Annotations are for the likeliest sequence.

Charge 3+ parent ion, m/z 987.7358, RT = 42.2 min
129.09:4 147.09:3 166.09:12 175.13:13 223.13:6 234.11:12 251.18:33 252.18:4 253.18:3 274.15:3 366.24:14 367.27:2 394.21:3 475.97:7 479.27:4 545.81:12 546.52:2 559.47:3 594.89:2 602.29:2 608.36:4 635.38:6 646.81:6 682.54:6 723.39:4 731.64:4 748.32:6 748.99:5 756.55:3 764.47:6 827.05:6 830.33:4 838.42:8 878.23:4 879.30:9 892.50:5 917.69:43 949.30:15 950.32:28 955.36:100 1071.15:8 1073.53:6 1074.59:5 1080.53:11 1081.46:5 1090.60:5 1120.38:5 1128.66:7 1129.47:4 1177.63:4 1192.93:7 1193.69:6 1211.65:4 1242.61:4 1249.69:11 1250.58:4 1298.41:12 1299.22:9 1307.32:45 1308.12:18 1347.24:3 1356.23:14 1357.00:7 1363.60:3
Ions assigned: 147.09 (y1 +K) | 234.11 (y2 +S) | 635.38 (y6) | 764.47 (y7 +E) | 1177.63 (y22^2+) | 1356.23 (y25^2+ +DLE) | 251.18 (b2 +IH) | 366.24 (b3 +D) | 479.27 (b4 +L) | 608.36 (b5 +E) | 723.39 (b6 +D) | 838.42 (b7 +D) | 1080.53 (b9 +LE) | 1211.65 (b10 +M) | 129.09 (y1-H2O) | 545.81 (y11-H3PO4^2+) | 646.81 (y13-H3PO4^2+) | 1363.60 (y14-H3PO4) | 682.54 (y14-H3PO4^2+) | 827.05 (y17-H3PO4^2+) | 892.50 (y18-H3PO4^2+) | 1071.15 (y21-H3PO4^2+) | 1128.66 (y22-H3PO4^2+) | 1249.69 (y24-H3PO4^2+) | 1307.32 (y25-H3PO4^2+) | 917.69 (y26-H3PO4^3+) | 223.13 (a2) | 950.32 (y26^3+ or y9) | 1298.41 (y24^2+ or b11) | 955.36 (parent-H3PO4^3+) | 367.27 (b3 iso1) | 1081.46 (b9 iso1)
Top candidate: IHDLEDDLEMSSDASDAS[+79.9663]GEEGSRTSK
Est. probability: 95%
Other contenders: -
Modified residues: phosphorylation on S18 | Formula: C113H182N33O56PS | Precursor mass error: -0.4 ppm | Intensity explained: 70% | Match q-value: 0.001 | Order not shown by the fragments: I1-H2, L8-E9, S11-E20, G22-T25

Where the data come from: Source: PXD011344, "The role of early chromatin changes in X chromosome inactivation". Source organism: Mus musculus. Conditions of this sample: strain: TX1072 female embryonic stem cell line or derived clone; material: embryonic stem cell nuclear extract; extract: anti-FLAG immunoprecipitation, on-bead digest. Peptides were generated by digestion with trypsin. MS/MS on Orbitrap Fusion, fragmentation by HCD. Fragments were measured at unit resolution, so match them within 0.5 m/z.